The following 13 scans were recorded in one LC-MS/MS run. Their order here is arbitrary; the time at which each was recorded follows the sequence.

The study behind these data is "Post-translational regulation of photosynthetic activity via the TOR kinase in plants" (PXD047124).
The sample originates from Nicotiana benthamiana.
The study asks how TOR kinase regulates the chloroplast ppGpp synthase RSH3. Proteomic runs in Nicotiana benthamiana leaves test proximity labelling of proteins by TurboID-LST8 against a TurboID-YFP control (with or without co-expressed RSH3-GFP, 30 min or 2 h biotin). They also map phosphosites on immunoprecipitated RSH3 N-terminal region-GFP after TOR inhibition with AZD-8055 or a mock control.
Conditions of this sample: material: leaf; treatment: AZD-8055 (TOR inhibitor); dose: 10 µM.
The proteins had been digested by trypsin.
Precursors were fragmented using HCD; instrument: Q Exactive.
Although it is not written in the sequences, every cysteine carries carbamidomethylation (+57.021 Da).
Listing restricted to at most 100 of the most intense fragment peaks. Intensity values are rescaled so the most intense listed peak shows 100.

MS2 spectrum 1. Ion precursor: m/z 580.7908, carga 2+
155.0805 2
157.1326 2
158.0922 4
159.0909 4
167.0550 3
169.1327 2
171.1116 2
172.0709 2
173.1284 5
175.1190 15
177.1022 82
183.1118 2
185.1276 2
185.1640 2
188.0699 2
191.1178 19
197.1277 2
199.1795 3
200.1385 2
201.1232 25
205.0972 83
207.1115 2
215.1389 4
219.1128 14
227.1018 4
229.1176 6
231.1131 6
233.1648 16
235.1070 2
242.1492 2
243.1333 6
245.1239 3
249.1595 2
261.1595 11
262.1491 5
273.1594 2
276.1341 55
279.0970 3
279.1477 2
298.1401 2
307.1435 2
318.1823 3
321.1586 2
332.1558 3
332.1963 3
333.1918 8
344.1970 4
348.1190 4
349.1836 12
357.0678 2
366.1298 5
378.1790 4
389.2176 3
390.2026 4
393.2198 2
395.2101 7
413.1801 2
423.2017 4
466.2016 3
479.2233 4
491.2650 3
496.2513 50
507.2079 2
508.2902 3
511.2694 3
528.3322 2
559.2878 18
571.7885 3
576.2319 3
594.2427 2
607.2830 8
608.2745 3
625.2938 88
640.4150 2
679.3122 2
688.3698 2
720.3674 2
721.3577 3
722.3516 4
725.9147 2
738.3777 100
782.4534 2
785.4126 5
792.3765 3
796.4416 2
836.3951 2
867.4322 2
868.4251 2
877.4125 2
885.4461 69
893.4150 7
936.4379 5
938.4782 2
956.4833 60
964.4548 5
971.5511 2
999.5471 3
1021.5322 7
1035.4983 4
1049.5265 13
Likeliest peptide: GFAFLEFSSR [confident, 99%]
Peak assignments:
738.38 y6
625.29 y5
205.10 b2
177.10 a2
885.45 y7
956.48 y8
276.13 b3
496.25 y4
191.12 FA-28 internal
233.16 FL-28 internal
175.12 y1
219.11 FA internal
349.18 y3
261.16 FL internal
607.28 y5-18
395.21 a4
243.13 LE internal
262.15 y2
423.20 b4
215.14 LE-28 internal
158.09 y1-17
390.20 FLE internal
479.22 y4-17
332.16 y3-17
571.79 precursor-18^2
332.20 AFL internal
721.36 y6-17
245.12 y2-17
207.11 FS-28 internal
720.37 y6-18
867.43 y7-18
235.11 FS internal
868.43 y7-17
938.48 y8-18
Retention time: 43.1 min

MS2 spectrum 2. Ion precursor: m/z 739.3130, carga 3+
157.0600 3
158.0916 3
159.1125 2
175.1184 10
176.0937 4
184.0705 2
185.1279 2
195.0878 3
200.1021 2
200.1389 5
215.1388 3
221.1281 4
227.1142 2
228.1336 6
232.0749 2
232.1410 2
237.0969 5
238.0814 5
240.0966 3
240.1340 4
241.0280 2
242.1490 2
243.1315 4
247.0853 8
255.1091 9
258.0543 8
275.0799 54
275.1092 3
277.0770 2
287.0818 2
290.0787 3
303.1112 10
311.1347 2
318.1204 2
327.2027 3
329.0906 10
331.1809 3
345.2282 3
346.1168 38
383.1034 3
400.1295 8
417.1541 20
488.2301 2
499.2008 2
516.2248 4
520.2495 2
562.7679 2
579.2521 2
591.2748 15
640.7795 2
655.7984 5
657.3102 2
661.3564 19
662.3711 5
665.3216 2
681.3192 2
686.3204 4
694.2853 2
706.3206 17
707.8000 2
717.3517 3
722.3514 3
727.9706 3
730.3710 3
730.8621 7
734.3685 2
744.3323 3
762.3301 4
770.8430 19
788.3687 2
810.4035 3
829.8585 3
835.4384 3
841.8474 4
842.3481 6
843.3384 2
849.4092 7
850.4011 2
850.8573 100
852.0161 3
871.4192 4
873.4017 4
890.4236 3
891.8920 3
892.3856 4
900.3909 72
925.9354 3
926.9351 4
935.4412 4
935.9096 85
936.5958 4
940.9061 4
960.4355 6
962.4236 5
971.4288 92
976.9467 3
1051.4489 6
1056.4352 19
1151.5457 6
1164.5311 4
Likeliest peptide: NCAAVCETEGFSGGDCRGLR [confident, 99%]
Peak assignments:
850.86 y15^2
971.43 y18^2
935.91 y17^2
900.39 y16^2
275.08 b2
346.12 b3
417.15 b4
770.84 y14^2
661.36 y5
706.32 y13^2
591.27 y11^2
329.09 b3-17
303.11 CAA internal
175.12 y1
247.09 a2
258.05 b2-17
400.13 b4-17
842.35 y15-17^2
1051.45 y19^2
960.44 y9-17
962.42 y18-18^2
655.80 y12^2
762.33 y14-17^2
873.40 y8-17
841.85 y15-18^2
516.22 b5
890.42 y8
158.09 y1-17
290.08 CE internal
331.18 y5^2
499.20 b5-17
232.07 CA internal
488.23 a5
242.15 AAV internal
562.77 y10^2
318.12 a3
Retention time: 23.5 min

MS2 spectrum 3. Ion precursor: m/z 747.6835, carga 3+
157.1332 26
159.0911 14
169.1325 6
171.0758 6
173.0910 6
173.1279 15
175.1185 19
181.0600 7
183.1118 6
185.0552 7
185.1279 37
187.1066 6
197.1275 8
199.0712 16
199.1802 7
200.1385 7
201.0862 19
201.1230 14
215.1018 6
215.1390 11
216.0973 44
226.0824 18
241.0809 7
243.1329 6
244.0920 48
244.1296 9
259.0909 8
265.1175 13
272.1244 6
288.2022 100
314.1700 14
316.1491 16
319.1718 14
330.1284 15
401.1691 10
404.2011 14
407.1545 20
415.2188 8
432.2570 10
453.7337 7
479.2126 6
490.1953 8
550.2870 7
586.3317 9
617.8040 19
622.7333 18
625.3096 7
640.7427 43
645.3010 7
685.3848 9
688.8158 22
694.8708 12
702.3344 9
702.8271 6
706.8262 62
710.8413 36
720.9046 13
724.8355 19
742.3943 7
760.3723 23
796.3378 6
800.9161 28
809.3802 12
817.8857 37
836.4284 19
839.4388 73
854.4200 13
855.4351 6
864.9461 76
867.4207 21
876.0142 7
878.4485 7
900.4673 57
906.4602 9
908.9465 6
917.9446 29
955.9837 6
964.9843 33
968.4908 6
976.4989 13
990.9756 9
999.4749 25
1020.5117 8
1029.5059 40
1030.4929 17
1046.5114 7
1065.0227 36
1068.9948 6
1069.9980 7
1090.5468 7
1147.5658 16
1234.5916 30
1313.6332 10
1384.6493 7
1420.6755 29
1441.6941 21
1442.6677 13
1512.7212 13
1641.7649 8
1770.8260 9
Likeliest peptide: NEYTVDVWSGNHPFYLGSR [confident, 99%]
Peak assignments:
839.44 y7
244.09 b2
216.10 a2
817.89 y14^2
710.84 y12^2
1234.59 y11
1420.68 y12
917.94 y16^2
999.47 y17^2
760.37 y13^2
867.42 y15^2
407.15 b3
175.12 y1
617.80 y11^2
226.08 b2-18
316.15 TVD internal
1147.57 y10
314.17 VDV internal
319.17 y3
159.09 imm W
976.50 y8
809.38 y14-17^2
432.26 y4
702.33 y12-17^2
490.20 b4-18
415.22 TVDV internal
742.39 y6
1090.55 y9
908.95 y16-18^2
479.21 YTVD internal
Retention time: 42.5 min

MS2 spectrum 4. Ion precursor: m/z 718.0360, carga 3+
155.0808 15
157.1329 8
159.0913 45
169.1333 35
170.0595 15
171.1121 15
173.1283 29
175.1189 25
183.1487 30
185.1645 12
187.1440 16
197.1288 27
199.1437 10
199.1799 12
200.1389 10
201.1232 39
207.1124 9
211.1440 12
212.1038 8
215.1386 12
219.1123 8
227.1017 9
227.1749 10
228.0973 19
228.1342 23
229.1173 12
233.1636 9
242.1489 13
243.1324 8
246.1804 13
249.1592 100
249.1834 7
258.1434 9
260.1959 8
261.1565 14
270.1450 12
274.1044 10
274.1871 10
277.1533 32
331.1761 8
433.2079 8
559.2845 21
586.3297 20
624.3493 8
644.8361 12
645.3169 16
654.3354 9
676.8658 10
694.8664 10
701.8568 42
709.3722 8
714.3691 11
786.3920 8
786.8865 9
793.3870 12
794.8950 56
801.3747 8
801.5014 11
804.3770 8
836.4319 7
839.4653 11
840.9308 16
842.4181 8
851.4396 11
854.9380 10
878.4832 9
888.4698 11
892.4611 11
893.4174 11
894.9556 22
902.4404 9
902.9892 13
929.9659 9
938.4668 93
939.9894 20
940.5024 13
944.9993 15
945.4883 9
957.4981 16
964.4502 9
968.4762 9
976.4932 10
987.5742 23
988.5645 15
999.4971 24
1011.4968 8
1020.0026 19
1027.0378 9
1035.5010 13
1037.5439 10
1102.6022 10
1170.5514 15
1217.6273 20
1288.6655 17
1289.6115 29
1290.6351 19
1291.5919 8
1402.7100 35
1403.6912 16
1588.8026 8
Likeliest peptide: IYSSLWNADDWATRGGLVK [probable, 90%]
Peak assignments:
249.16 a2
938.47 y17^2
794.90 y14^2
159.09 imm W
701.86 y13^2
1402.71 y13
277.15 b2
987.57 y9
228.13 GGL internal
894.96 y16^2
1217.63 y11
1020.00 y18^2
1288.67 y12
246.18 y2
644.84 y12^2
801.50 y8
851.44 y15^2
1102.60 y10
929.97 y17-17^2
433.21 b4-18
1011.50 y18-17^2
Retention time: 43.5 min

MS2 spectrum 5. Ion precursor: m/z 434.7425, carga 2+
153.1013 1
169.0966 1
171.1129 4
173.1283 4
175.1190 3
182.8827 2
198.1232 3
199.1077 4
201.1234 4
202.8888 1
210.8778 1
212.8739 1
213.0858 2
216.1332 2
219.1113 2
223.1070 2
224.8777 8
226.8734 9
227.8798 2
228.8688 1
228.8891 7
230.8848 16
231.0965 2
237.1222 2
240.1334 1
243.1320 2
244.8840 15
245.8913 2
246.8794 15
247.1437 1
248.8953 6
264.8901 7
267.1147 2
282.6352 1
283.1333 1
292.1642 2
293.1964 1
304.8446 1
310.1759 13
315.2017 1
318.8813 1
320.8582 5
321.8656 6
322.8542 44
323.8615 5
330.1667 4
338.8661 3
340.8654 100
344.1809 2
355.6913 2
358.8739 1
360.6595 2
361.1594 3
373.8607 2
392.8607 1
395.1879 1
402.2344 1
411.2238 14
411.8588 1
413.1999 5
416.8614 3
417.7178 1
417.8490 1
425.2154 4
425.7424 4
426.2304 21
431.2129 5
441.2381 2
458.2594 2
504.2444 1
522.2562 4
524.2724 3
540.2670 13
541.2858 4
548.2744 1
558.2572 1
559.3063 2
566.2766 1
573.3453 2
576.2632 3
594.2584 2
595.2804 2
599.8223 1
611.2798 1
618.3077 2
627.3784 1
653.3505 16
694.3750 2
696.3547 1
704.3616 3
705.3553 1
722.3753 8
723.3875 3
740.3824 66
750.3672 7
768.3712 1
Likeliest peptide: KSIETYK [confident, 99%]
Peak assignments:
740.38 y6
426.23 precursor-17^2
653.35 y5
411.22 y3
310.18 y2
540.27 y4
722.38 b6
431.21 SIET internal
522.26 y4-18
330.17 SIE internal
199.11 b2-17
704.36 b6-18
198.12 b2-18
292.16 y2-18
559.31 b5
694.38 a6
216.13 b2
458.26 b4
344.18 IET internal
441.24 b4-17
Retention time: 11.6 min

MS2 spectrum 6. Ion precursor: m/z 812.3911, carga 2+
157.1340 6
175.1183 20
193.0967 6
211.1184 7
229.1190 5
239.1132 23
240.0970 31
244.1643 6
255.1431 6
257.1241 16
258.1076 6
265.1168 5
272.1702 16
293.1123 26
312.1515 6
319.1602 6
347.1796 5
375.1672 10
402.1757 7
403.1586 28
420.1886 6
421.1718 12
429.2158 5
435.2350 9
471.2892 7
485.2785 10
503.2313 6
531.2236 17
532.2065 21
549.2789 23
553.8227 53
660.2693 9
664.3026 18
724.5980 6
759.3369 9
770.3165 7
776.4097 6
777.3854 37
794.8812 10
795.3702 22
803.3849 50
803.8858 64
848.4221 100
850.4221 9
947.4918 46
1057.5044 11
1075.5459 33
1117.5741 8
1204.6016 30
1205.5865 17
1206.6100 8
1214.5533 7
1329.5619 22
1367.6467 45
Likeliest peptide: QQYEQVALDNYPR [confident, 99%]
Peak assignments:
848.42 y7
803.89 precursor-17^2
803.38 precursor-18^2
947.49 y8
1367.65 y11
777.39 y6
1075.55 y9
240.10 b2-17
1204.60 y10
403.16 b3-17
293.11 YE internal
549.28 y4
239.11 b2-18
532.21 b4-17
175.12 y1
664.30 y5
531.22 b4-18
257.12 b2
272.17 y2
421.17 QYE internal
1057.50 b9-18
375.17 NYP internal
759.34 b6-17
660.27 b5-17
435.24 y3
402.18 b3-18
258.11 EQ internal
420.19 b3
255.14 y2-17
229.12 LD internal
265.12 YE-28 internal
Retention time: 27.0 min

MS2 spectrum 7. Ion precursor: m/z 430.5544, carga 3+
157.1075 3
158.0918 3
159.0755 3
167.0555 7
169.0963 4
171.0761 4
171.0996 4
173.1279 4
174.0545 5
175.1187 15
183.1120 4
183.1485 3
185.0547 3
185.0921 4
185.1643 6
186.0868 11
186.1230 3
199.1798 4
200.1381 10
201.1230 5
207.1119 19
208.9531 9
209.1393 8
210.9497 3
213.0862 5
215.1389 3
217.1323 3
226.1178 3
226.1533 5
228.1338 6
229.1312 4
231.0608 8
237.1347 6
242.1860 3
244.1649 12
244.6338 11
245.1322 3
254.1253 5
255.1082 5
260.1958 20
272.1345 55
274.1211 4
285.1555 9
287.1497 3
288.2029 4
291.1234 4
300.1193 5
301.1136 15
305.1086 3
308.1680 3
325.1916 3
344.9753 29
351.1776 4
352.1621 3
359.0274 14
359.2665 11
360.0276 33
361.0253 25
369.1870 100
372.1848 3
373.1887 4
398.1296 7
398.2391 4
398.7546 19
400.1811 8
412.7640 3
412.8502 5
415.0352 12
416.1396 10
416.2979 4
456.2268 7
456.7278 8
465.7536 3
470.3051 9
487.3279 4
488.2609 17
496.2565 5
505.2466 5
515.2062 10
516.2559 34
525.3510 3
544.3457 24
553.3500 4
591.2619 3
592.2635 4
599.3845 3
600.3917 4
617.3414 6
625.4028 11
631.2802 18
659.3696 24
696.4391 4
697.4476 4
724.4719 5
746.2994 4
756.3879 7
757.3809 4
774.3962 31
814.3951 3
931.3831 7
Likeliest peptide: RDPFDDGQVIK [confident, 99%]
Peak assignments:
369.19 b3
272.13 b2
516.26 b4
774.40 y7
659.37 y6
544.35 y5
260.20 y2
631.28 b5
488.26 a4
301.11 DGQ internal
244.16 y4^2
359.27 y3
186.09 GQ internal
200.14 QV-28 internal
416.14 DDGQ internal
285.16 GQV internal
400.18 DGQV internal
231.06 DD internal
756.39 y7-18
931.38 b8
228.13 QV internal
255.11 b2-17
254.13 b2-18
213.09 DP internal
351.18 b3-18
746.30 b6
398.24 GQVI internal
487.33 y4
185.09 DP-28 internal
352.16 b3-17
242.19 y2-18
158.09 GQ-28 internal
Retention time: 23.2 min

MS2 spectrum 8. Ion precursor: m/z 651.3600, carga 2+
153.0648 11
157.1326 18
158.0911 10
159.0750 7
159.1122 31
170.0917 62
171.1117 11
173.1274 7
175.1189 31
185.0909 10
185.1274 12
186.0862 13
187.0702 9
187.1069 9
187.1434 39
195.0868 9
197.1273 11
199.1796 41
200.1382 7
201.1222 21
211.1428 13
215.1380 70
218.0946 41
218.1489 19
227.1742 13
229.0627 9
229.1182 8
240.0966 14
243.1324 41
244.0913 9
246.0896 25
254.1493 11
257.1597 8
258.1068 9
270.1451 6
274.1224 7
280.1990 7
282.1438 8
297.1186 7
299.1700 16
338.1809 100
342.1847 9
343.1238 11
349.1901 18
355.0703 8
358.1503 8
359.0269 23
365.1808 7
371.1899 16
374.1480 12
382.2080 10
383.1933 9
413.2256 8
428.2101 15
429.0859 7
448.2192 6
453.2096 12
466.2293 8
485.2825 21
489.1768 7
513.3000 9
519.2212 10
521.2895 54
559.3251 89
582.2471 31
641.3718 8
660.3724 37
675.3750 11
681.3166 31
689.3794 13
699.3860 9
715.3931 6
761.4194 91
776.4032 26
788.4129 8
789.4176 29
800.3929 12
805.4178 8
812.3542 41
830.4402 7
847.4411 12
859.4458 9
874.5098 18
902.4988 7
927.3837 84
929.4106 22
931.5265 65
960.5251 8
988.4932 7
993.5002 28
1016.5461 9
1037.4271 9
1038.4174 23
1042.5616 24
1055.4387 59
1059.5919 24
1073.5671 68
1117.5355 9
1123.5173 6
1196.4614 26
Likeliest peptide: LEQGITTPLMAK [confident, 99%]
Peak assignments:
761.42 y7
559.33 y5
215.14 a2
931.53 y9
521.29 y10-18^2
243.13 b2
660.37 y6
1042.56 y10-17
1059.59 y10
201.12 y2-17
218.15 y2
874.51 y8
349.19 y3
299.17 QGI internal
371.19 b3
428.21 b4
342.18 PLM internal
200.14 y2-18
Likely interfering peptide: NMQDMVEDYR, 2+, precursor 650.77. Ions: y1 175.12, b2 246.09, y2 338.18, b3 374.15, y3 453.21, b4 489.18, y4 582.25, y5 681.32, y6 812.35, y7 927.38, y8 1055.44
Retention time: 28.4 min

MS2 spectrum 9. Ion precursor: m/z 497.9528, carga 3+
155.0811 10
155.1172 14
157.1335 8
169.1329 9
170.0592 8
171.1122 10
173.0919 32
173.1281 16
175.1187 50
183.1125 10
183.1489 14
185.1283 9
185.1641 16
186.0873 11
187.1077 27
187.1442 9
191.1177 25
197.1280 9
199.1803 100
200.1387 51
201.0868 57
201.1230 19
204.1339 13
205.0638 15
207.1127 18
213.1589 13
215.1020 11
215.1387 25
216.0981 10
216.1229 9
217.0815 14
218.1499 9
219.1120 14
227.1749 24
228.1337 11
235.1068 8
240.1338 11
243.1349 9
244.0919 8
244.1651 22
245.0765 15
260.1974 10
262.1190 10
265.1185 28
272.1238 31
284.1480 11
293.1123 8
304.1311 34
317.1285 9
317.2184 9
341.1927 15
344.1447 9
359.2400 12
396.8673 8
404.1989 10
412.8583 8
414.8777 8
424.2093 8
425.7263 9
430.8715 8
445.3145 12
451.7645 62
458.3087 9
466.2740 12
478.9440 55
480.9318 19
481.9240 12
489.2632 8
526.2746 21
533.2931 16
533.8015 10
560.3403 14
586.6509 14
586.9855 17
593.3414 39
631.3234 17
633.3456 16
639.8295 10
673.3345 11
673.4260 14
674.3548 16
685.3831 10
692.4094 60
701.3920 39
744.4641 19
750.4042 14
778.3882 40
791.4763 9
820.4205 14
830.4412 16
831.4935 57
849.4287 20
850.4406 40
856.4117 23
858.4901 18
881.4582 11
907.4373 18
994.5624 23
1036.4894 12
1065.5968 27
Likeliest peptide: LIAEAYSAIDKAVK [confident, 98%]
Peak assignments:
199.18 a2
831.49 y8
1065.60 y10
227.17 b2
994.56 y9
744.46 y7
633.35 y12^2
533.29 y10^2
673.43 y6
560.34 y5
445.31 y4
317.22 y3
489.26 y9-17^2
Retention time: 31.8 min

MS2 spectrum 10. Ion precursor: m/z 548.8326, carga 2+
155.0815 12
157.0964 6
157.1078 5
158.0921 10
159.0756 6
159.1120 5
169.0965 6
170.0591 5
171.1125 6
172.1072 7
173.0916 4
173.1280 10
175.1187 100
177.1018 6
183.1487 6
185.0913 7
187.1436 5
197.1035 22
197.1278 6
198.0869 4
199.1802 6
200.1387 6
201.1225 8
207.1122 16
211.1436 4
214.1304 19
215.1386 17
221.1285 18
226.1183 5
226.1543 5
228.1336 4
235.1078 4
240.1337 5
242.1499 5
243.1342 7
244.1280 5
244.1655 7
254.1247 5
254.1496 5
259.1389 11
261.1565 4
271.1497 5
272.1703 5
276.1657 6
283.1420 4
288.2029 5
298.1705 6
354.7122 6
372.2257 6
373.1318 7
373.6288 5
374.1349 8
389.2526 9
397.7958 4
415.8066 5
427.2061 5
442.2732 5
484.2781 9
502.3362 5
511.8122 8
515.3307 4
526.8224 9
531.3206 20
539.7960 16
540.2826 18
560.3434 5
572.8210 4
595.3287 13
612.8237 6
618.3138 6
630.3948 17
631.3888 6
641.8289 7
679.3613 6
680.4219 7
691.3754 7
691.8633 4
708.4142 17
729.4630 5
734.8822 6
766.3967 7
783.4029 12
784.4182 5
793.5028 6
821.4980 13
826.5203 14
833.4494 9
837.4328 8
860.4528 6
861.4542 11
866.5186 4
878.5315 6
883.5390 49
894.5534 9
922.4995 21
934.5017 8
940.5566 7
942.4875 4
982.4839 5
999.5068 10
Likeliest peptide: GRGPVQILTR [confident, 99%]
Peak assignments:
175.12 y1
883.54 y8
197.10 b2-17
214.13 b2
708.41 b7
630.39 y5
826.52 y7
595.33 b6
821.50 b8
259.14 y2-17
158.09 y1-17
389.25 y3
511.81 y9-17^2
680.42 a7
793.50 a8
354.71 b7^2
372.23 y3-17
298.17 b6^2
276.17 y2
271.15 b3
157.11 y1-18
254.15 GPV internal
502.34 y4
729.46 y6
442.27 y8^2
254.12 b3-17
866.52 y8-17
Retention time: 23.4 min

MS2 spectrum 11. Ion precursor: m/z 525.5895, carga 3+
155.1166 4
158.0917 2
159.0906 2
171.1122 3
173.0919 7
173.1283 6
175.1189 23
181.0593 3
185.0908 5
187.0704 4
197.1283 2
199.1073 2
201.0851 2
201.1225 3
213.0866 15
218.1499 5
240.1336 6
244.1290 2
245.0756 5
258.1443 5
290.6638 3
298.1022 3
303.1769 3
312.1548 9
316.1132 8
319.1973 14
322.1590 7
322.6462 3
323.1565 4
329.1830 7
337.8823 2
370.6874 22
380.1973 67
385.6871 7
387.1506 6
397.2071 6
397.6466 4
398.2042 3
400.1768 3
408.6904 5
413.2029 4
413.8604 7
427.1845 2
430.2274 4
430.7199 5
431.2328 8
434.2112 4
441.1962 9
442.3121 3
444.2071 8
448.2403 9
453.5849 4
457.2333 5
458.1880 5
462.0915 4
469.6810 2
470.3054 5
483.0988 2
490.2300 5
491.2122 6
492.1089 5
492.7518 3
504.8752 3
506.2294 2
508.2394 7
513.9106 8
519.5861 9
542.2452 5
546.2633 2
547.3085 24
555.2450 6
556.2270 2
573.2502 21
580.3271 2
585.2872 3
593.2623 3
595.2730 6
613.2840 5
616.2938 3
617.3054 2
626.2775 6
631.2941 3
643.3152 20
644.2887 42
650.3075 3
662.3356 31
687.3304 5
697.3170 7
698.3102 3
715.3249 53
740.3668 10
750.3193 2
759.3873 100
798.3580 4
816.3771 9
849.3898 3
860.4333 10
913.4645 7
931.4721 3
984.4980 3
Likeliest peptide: KEADEAATPDVETAK [confident, 99%]
Peak assignments:
759.39 y7
380.20 y7^2
715.32 b7
644.29 b6
662.34 y6
547.31 y5
573.25 b5
213.09 PD internal
319.20 y3
860.43 y8
448.24 y4
816.38 b8
519.59 precursor-18^3
312.15 b3-17
441.20 PDVE internal
444.21 b4
316.11 EAD internal
913.46 y9-18
697.32 b7-18
329.18 b3
173.09 AT internal
626.28 b6-18
387.15 ADEA internal
555.25 b5-18
240.13 b2-18
613.28 PDVETA internal
218.15 y2
430.72 y8^2
687.33 a7
408.69 b8^2
258.14 b2
457.23 y9-18^2
542.25 PDVET internal
245.08 DE internal
185.09 PD-28 internal
798.36 b8-18
323.16 y6-17^2
187.07 AD internal
430.23 y4-18
413.20 TPDV internal
201.12 y2-17
984.50 y10-18
298.10 EAD-18 internal
616.29 a6
931.47 y9
322.65 b6^2
171.11 TP-28 internal
650.31 y13-18^2
492.75 y10-18^2
400.18 b8-17^2
556.23 b5-17
427.18 b4-17
199.11 TP internal
201.09 EA internal
244.13 AAT internal
Retention time: 14.1 min

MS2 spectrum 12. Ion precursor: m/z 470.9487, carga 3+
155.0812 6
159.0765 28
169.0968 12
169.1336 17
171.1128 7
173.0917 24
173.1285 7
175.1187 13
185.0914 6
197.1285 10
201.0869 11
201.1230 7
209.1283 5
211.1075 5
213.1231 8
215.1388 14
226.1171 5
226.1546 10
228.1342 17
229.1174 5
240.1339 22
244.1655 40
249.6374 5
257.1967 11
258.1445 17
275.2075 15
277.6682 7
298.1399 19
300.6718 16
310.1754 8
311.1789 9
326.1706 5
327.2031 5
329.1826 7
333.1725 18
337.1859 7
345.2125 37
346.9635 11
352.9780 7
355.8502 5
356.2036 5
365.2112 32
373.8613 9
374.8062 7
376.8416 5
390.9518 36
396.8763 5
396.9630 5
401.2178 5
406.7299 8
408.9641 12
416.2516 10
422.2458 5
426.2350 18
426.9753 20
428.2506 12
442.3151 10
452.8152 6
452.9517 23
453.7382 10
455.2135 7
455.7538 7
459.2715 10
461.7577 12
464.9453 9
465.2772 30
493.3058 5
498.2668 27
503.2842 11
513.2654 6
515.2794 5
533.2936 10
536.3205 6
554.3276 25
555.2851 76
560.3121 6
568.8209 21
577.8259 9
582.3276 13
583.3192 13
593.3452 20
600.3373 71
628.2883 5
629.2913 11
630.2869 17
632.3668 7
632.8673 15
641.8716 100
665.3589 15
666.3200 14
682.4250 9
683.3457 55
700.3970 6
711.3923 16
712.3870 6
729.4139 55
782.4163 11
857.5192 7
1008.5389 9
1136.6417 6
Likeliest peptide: KPAEKKPVEEKK [confident, 99%]
Peak assignments:
641.87 y11^2
729.41 y6
365.21 y6^2
465.28 precursor-17^3
554.33 b5
568.82 b10^2
593.35 y10^2
298.14 PAE internal
426.24 b4
258.14 y4-18^2
275.21 y2
632.87 b11^2
428.25 y11^3
257.20 y2-18
226.15 b2
533.29 y4
464.95 precursor-18^3
682.43 b6
329.18 AEK internal
455.21 PVEE internal
277.67 b5^2
632.37 y5
536.32 b5-18
712.39 y6-17
1136.64 b10
560.31 b10-17^2
515.28 y4-18
209.13 b2-17
326.17 PVE internal
493.31 y8^2
356.20 y6-18^2
Retention time: 12.1 min

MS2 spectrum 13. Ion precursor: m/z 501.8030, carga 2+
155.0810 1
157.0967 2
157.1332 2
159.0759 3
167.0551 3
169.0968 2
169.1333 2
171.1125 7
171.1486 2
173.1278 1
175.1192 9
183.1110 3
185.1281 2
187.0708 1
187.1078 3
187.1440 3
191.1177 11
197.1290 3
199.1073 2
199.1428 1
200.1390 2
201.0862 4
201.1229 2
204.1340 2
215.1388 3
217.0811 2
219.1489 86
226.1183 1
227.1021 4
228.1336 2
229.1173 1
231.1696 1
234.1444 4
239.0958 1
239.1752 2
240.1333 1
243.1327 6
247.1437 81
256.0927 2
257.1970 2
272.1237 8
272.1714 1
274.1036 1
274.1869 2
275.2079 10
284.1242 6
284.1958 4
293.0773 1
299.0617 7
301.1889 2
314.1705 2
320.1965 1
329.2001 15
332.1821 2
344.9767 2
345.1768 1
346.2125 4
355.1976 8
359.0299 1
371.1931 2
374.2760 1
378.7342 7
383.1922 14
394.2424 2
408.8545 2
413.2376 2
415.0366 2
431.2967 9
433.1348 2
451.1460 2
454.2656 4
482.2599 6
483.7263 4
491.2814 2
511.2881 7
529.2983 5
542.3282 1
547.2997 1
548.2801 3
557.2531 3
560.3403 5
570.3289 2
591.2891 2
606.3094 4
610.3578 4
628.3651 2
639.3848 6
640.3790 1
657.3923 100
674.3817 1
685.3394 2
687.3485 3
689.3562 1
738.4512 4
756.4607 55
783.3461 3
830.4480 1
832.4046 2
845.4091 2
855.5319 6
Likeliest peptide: FVVPEGVKK [confident, 99%]
Peak assignments:
657.39 y6
219.15 a2
247.14 b2
756.46 y7
329.20 y6^2
383.19 VPEG internal
275.21 y2
431.30 y4
511.29 PEGVK internal
378.73 y7^2
855.53 y8
639.38 y6-18
284.12 PEG internal
560.34 y5
346.21 b3
738.45 y7-18
227.10 PE internal
159.08 EG-28 internal
197.13 VP internal
157.10 GV internal
257.20 y2-18
169.13 VP-28 internal
171.15 VV-28 internal
199.11 PE-28 internal
374.28 y3
542.33 y5-18
199.14 VV internal
320.20 y6-18^2
187.07 EG internal
Retention time: 19.5 min